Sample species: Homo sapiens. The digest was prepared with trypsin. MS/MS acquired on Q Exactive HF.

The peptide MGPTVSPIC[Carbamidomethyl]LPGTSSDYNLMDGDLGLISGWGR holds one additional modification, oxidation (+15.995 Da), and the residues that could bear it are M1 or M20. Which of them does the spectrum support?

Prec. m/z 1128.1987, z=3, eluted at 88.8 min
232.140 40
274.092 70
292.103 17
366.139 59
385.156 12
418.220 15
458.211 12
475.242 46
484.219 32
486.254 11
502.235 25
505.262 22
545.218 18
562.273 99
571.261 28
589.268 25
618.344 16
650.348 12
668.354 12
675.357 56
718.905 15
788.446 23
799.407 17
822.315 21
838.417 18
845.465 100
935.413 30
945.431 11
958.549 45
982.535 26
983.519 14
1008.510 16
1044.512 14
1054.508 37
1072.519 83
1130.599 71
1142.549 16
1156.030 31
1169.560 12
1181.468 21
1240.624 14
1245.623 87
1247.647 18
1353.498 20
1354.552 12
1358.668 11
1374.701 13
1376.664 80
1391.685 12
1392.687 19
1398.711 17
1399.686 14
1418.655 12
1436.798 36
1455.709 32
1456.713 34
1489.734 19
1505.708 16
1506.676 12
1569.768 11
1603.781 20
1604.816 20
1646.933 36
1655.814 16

The signal assigned to b10 at 1072.519, y22++ at 1156.030 and y13 at 1376.664 is compatible with M1 and not with M20. Position of the modification: M1. Written out: M[Oxidation]GPTVSPIC[Carbamidomethyl]LPGTSSDYNLMDGDLGLISGWGR.

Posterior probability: 99%
Matched peaks:
ion	m/z
y2	232.140
y3	418.220
y4	475.242
y5	562.273
y6	675.357
y7	788.446
y8	845.465
y9	958.549
y11	1130.599
y12	1245.623
y13	1376.664
y14	1489.734
y15	1603.781
y22++	1156.030
b5	502.235
b6	589.268
b8	799.407
b10	1072.519
b11	1169.560
y4-NH3	458.211
y13-H2O	1358.668
b4-H2O	385.156
b5-H2O	484.219
b6-H2O	571.261
b10-H2O	1054.508
int(PGTSSD)	545.218